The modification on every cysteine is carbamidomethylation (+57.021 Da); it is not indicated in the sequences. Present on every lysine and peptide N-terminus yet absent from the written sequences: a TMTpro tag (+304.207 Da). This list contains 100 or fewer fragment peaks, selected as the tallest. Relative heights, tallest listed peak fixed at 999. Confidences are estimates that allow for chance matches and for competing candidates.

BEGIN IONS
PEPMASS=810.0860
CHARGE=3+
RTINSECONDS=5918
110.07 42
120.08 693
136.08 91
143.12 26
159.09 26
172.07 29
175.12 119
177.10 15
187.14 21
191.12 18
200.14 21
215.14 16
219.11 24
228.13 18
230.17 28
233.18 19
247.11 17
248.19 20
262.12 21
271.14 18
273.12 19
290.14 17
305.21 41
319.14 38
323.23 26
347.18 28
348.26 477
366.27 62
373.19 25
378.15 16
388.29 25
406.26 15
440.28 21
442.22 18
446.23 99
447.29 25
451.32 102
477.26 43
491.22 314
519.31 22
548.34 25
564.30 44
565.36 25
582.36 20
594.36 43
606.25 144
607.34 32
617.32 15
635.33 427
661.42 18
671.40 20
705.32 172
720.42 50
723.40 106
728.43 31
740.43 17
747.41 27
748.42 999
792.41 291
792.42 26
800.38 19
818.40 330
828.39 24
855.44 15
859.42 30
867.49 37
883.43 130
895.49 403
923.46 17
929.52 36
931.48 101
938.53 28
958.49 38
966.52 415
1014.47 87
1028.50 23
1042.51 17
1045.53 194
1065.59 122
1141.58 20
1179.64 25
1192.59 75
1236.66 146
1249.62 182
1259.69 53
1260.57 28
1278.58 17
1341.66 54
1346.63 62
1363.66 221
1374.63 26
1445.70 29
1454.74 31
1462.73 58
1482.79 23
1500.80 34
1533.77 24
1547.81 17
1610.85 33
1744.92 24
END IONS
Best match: GDSALFAVNGFNILVDGGSDR, probability 99%
Modified residues: only the fixed ones; Monoisotopic mass: 2427.2355 Da; Mass error: +0.3 ppm; Share of listed intensity explained: 69%; Precursor neutral mass: 2427.236 Da; Residues the ladder does not order: G1-D2, G17-S19
Fragment assignments:
748.42	b5
120.08	imm F
635.33	b4
966.52	b7
895.49	b6
818.40	y8
491.22	y5
1363.66	y13
1045.53	y10
1249.62	y12
705.32	y7
1236.66	b10
606.25	y6
1065.59	b8
175.12	y1
931.48	y9
1192.59	y11
1346.63	y13-NH3
1462.73	y14
720.42	a5
564.30	b3
477.26	b2
305.21	whole tag
319.14	internal-NGF
867.49	a6
1610.85	b13
607.34	a4
1445.70	y14-NH3
172.07	internal-NG
938.53	a7
1179.64	b9
219.11	internal-FA
1533.77	y15
1028.50	y10-NH3
200.14	internal-NI-CO
262.12	internal-FN
273.12	y2-NH3
191.12	internal-FA-CO
271.14	internal-VNG
228.13	internal-NI
290.14	y2
617.32	b4-H2O

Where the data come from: Source organism: Rattus norvegicus. Conditions of this sample: material: hippocampus; time: aged (70 weeks old at start); tmt mix: ethanol gavage and water gavage rats; fraction: 7. Proteins were subjected to digestion with trypsin. The data come from Q Exactive HF.